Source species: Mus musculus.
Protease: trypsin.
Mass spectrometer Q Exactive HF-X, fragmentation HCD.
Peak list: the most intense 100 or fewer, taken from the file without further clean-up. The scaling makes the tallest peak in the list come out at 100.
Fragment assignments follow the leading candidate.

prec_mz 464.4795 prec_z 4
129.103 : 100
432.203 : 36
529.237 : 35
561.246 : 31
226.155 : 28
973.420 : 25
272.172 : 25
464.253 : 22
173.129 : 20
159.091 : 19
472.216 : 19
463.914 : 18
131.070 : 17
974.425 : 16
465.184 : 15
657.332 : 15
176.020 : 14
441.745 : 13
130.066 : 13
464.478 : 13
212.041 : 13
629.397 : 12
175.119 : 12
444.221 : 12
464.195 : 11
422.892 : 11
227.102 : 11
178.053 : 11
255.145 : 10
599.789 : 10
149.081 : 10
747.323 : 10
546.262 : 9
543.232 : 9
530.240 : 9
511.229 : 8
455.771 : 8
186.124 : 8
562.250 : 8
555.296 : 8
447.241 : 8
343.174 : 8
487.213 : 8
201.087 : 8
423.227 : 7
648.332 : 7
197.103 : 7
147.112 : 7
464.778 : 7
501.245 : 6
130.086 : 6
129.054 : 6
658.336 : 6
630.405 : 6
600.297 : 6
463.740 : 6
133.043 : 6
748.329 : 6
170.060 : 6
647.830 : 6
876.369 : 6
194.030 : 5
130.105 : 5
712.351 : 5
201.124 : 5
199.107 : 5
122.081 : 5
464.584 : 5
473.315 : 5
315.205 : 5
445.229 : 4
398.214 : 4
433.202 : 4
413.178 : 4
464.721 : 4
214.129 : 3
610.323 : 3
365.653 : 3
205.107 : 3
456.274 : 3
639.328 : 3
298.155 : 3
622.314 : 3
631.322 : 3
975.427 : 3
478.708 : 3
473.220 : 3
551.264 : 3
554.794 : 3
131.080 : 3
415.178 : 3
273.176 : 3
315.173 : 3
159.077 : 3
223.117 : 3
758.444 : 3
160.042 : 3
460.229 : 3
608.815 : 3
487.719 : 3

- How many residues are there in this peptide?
  It contains 15 residues.

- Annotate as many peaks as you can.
  y1 175.119, y2 272.172, y3 432.203, y4 561.246, y5 747.323, y6 876.369, y7 973.420, y7^2+ 487.213, y8^2+ 551.264, y9^2+ 599.789, b2 214.129, b3 343.174, b4 472.216, b5 529.237, b6 657.332, b8^2+ 441.745, b10^2+ 554.794, b11^2+ 647.830, b12^2+ 712.351, y2-NH3 255.145, y3-NH3 415.178, y4-H2O 543.232, y5-NH3^2+ 365.653, b2-NH3 197.103, b5-H2O 511.229, b6-H2O 639.328, a3 315.173, a4 444.221, a5 501.245, parent^4+ 464.478, int GK 186.124, int PE-CO 199.107, int KP 226.155, int PE 227.102, C(cam) immonium 133.043, W immonium 159.091, y2 iso1 273.176, y3 iso1 433.202, b4 iso1 473.220, y7^2+ iso1 487.719, b5 iso1 530.240, y4 iso1 562.250, b11^2+ iso1 648.332, b6 iso1 658.336, y5 iso1 748.329, y7 iso1 974.425, y7 iso2 975.427

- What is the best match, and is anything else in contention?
  GREEGKPKPEWEC(cam)PR
Estimated probability: 0.99

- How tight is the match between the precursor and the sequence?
  Using the theoretical m/z of 464.4783, one obtains an error of +2.5 ppm.